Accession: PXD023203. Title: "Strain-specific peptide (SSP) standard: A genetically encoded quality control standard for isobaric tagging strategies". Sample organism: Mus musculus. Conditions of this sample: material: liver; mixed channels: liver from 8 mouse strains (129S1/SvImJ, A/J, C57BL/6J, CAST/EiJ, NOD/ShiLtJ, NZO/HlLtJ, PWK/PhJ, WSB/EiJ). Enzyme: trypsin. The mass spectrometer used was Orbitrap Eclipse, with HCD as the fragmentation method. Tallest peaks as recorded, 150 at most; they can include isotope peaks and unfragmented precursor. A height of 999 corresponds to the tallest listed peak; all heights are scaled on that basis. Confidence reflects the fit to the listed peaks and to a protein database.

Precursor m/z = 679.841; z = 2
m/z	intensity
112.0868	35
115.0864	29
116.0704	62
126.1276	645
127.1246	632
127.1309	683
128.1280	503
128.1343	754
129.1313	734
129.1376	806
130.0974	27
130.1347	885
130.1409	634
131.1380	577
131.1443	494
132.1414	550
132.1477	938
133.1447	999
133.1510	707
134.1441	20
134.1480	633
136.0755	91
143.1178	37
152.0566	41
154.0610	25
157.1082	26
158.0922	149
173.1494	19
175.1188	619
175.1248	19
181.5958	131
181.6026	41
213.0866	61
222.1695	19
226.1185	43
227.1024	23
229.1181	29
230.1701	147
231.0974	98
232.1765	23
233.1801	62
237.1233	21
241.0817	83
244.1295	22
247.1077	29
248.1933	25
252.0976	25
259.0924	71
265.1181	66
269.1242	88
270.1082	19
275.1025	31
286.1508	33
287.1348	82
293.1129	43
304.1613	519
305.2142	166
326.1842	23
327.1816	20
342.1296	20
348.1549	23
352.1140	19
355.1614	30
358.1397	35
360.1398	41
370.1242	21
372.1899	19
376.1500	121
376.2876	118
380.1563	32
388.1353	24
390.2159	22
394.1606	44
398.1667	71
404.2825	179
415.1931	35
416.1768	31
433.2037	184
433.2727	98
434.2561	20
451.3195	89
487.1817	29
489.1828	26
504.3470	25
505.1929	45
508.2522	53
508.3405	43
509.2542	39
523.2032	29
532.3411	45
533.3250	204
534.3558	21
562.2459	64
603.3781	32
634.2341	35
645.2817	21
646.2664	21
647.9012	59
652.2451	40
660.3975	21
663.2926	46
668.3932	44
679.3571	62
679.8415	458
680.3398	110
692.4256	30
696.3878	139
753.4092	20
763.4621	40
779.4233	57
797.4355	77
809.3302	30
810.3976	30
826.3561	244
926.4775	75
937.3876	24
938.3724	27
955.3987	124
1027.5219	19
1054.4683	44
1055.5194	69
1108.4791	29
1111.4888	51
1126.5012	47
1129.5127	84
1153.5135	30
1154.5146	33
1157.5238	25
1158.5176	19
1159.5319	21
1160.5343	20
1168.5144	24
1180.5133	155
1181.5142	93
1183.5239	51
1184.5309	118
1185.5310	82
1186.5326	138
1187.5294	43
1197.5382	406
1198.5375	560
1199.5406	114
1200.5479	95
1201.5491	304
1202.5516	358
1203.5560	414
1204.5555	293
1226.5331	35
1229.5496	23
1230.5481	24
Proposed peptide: [TMTpro]-VEYTEEER (prob. 0.99)
Modifications: a TMTpro tag on the N-terminus; Chemical formula: C52[13C]7H92N12[15N]2O22; Share of listed intensity explained: 71%; Stretches of unproven order: none
Marked peaks: imm R-17 (112.0868), reporter ion (126.1276), reporter ion (127.1246), reporter ion (127.1309), reporter ion (128.1280), reporter ion (128.1343), reporter ion (129.1313), reporter ion (129.1376), reporter ion (130.1347), reporter ion (130.1409), reporter ion (131.1380), reporter ion (131.1443), reporter ion (132.1414), reporter ion (132.1477), reporter ion (133.1447), reporter ion (133.1510), reporter ion (134.1441), reporter ion (134.1480), imm Y (136.0755), y1-18 (157.1082), y1-17 (158.0922), y1 (175.1188), y2-18 (286.1508), y2-17 (287.1348), y2 (304.1613), whole tag (305.2142), internal TEE-18 (342.1296), internal TEE (360.1398), internal EEE-18 (370.1242), internal EYT-18 (376.1500), a1 (376.2876), internal EEE (388.1353), internal EYT (394.1606), b1 (404.2825), y3-18 (415.1931), y3-17 (416.1768), y3 (433.2037), internal TEEE (489.1828), internal EYTE (523.2032), b2 (533.3250), y4 (562.2459), y5-18 (645.2817), y5-17 (646.2664), y5 (663.2926), a3 (668.3932), p(2+) (679.8415), p(2+) 13C (680.3398), b3 (696.3878), b4-18 (779.4233), b4 (797.4355), y6-17 (809.3302), y6 (826.3561), b5 (926.4775), y7-18 (937.3876), y7-17 (938.3724), y7 (955.3987), a6 (1027.5219), b6 (1055.5194)